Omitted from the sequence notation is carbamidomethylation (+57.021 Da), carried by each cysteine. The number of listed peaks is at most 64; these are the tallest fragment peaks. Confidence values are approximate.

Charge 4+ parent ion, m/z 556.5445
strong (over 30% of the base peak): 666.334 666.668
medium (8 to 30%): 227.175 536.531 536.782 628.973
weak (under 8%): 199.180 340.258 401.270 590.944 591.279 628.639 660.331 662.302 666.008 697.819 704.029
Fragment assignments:
mz,ion
662.302,y11++
697.819,y12++ +A
590.944,y15+++ +RGY
628.639,y16+++ +L
666.334,y17+++ +L
704.029,y18+++ +L
227.175,b2 +LL
340.258,b3 +L
199.180,a2
591.279,y15+++ 13C
628.973,y16+++ 13C
666.668,y17+++ 13C
Peptide: LLLLRGYAFN(deam)HSADFETVR
Conf.: likely
Not ruled out: none found
Observed mass: 2222.149 Da

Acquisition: This sample is of Mus musculus origin. Conditions of this sample: run type: fraction series; strain: C57BL/6; material: hippocampus; extract: synaptosome fraction; treatment: DSSO cross-linking; fraction: SCX fraction 17. Proteins were cut into peptides with trypsin. Instrument: LTQ Orbitrap Elite, CID.